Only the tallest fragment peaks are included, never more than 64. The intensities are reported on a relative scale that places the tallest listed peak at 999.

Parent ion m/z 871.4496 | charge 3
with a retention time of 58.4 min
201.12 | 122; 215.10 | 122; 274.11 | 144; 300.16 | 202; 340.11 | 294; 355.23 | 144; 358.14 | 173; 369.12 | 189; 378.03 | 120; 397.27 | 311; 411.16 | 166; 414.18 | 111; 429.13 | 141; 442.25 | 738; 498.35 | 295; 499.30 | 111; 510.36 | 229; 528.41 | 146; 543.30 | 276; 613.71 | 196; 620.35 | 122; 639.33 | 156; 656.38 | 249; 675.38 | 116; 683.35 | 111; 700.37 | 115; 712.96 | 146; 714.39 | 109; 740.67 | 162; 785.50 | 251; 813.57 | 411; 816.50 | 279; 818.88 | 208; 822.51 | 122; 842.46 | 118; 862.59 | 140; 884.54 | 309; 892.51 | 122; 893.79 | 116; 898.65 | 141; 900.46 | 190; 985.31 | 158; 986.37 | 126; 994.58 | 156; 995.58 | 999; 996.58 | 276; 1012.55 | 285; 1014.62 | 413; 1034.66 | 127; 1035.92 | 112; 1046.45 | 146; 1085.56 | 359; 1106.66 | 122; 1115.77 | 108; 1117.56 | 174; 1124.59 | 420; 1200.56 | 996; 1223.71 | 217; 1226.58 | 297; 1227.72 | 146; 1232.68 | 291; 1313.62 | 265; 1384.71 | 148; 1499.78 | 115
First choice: GIYK[Label:13C(6)15N(2)]DDIAQVDYVEPSQNTISLK[Label:13C(6)15N(2)]
Confidence: confident
Alternatives: none in contention
Modifications: a heavy SILAC label on K4 and a heavy SILAC label on K23; Elemental formula: C103[13C]12H182N24[15N]4O40; Precursor mass error: -3.2 ppm; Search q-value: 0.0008; From protein: Transcription elongation factor SPT5 (SUPT5H, O00267); Protein positions: 284-306; Species: Homo sapiens
Labelled peaks:
201.12 | 122 = n/a; 215.10 | 122 = n/a; 274.11 | 144 = n/a; 300.16 | 202 = n/a; 340.11 | 294 = n/a; 355.23 | 144 = y3; 358.14 | 173 = n/a; 369.12 | 189 = n/a; 378.03 | 120 = n/a; 397.27 | 311 = n/a; 411.16 | 166 = n/a; 414.18 | 111 = n/a; 429.13 | 141 = n/a; 442.25 | 738 = n/a; 498.35 | 295 = y9²⁺; 499.30 | 111 = n/a; 510.36 | 229 = n/a; 528.41 | 146 = n/a; 543.30 | 276 = n/a; 613.71 | 196 = b11²⁺; 620.35 | 122 = n/a; 639.33 | 156 = n/a; 656.38 | 249 = n/a; 675.38 | 116 = n/a; 683.35 | 111 = y6 or b6-NH3; 700.37 | 115 = b6; 712.96 | 146 = n/a; 714.39 | 109 = n/a; 740.67 | 162 = n/a; 785.50 | 251 = a7; 813.57 | 411 = b7; 816.50 | 279 = n/a; 818.88 | 208 = n/a; 822.51 | 122 = n/a; 842.46 | 118 = n/a; 862.59 | 140 = n/a; 884.54 | 309 = b8; 892.51 | 122 = n/a; 893.79 | 116 = n/a; 898.65 | 141 = y8; 900.46 | 190 = y16²⁺; 985.31 | 158 = n/a; 986.37 | 126 = n/a; 994.58 | 156 = b9-H2O; 995.58 | 999 = y9; 996.58 | 276 = y9 13C; 1012.55 | 285 = b9; 1014.62 | 413 = y18²⁺; 1034.66 | 127 = n/a; 1035.92 | 112 = n/a; 1046.45 | 146 = n/a; 1085.56 | 359 = n/a; 1106.66 | 122 = y10-H2O; 1115.77 | 108 = n/a; 1117.56 | 174 = n/a; 1124.59 | 420 = y10; 1200.56 | 996 = n/a; 1223.71 | 217 = y11; 1226.58 | 297 = b11; 1227.72 | 146 = b11 13C; 1232.68 | 291 = n/a; 1313.62 | 265 = n/a; 1384.71 | 148 = n/a; 1499.78 | 115 = n/a

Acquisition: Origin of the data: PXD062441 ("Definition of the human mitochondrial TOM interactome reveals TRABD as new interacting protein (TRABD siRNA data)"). Sample source (organism): Homo sapiens. Sample details: strain: HEK293 Flp-In T-REx; material: whole cell lysate; medium: SILAC DMEM high glucose with 10% dialyzed FBS; time: 72 h after siRNA transfection; silac mix: TRABD siRNA versus non-targeting siRNA. Protease used: trypsin. Which instrument and fragmentation? Orbitrap Ascend and HCD. Fragment masses are of low resolution, good to about 0.5 m/z.